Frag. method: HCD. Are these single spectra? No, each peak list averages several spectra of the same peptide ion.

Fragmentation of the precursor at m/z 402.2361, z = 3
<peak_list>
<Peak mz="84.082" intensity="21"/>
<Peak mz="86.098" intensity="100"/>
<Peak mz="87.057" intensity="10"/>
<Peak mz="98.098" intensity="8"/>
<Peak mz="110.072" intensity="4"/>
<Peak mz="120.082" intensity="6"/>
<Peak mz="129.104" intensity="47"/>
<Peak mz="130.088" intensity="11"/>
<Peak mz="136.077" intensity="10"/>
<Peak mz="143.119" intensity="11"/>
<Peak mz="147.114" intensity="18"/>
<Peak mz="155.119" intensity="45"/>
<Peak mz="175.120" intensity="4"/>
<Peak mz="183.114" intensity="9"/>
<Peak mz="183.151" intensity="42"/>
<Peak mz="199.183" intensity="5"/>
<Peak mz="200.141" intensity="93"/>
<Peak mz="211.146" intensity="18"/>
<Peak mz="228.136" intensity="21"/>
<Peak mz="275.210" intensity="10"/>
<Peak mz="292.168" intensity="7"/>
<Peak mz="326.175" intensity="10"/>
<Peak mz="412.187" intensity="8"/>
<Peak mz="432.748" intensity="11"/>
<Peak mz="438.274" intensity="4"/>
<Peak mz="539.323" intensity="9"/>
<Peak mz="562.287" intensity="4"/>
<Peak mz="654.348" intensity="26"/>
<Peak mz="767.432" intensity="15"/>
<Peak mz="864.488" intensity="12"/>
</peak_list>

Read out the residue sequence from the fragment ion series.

For the precursor at m/z 402.2361 in charge state 3+, the neutral mass is 1203.686 Da.

y ladder, read from the C-terminal end, beginning with water plus a proton (19.018):
y1 147.114: +128.096 = K
y2 275.210: +128.096 = K
y4 539.323: +264.113 = possibly T + Y (order not shown)
y5 654.348: +115.025 = D
y7 864.488: +210.140 = possibly L/I + P (order not shown)
Subtract the last y ion from the whole peptide (MH+): 340.21 = an unread stretch

In the b series, reading runs from the N-terminus and begins at a proton (1.007):
b2 228.136: +227.129 = possibly A + R, or L/I + N, or Q + V (order not shown)
b4 438.274: +210.138 = possibly L/I + P (order not shown)
b ion 767.432: +329.158 = an unread stretch
The gap from the last b ion to the whole peptide (MH+, less water) is 419.25, which corresponds to an unread stretch

Between the cleavages of b 228.136 and y 864.488, by the precursor mass: 113.08 = L/I
Between the cleavages of b 438.274 and y 864.488, by the precursor mass: 97.06 = P
Between the cleavages of b 438.274 and y 654.348, by the precursor mass: 113.08 = L/I
Between the cleavages of b 767.432 and y 539.323, by the precursor mass: 101.05 = T
Between the cleavages of b 767.432 and y 275.210, by the precursor mass: 163.06 = Y

That gives [gap 227.129]LPLDTYKK; these steps do not settle the rest. Read L as L or I.

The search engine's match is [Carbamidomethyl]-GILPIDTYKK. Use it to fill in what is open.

[Carbamidomethyl]-GI weighs 227.127, for the gap of 227.129.
Its calculated mass is 1203.686 Da, and the precursor gives 1203.686.

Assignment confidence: confident, 99%
Peak assignments: 147.114 = y_1, 275.210 = y_2, 539.323 = y_4, 654.348 = y_5, 864.488 = y_7, 432.748 = y_7++, 228.136 = b_2, 438.274 = b_4, 767.432 = b_7, 129.104 = y_1-H2O, 130.088 = y_1-NH3, 87.057 = a_1, 200.141 = a_2, 183.151 = internal LP-CO, 211.146 = internal LP, 292.168 = internal YK, 326.175 = internal PID, 84.082 = imm(K-NH3), 86.098 = imm(L/I), 136.077 = imm(Y)